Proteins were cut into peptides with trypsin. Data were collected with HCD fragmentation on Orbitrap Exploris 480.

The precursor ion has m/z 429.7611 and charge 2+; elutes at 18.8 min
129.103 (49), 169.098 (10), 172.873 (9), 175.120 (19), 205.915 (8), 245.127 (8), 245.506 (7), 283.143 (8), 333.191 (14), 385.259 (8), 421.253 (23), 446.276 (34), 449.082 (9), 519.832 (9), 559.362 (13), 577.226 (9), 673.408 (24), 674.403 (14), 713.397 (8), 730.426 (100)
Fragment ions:
mz,ion
175.120,y1 +R
333.191,y3 +AS
446.276,y4 +L
559.362,y5 +I
673.408,y6 +N
730.426,y7 +G
245.127,y2-17
713.397,y7-17
169.098,b2-17
283.143,b3-17
421.253,parent-17^2
Rank 1: KGNILASR
Confidence in the match: 99%
Modified residues: none | Formula: C36H67N13O11 | Intensity explained: 68% | Backbone bonds with an ion: 6 of 7 | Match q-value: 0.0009 | Observed mass: 857.508 Da | Order not fixed by the main ion series: A6-S7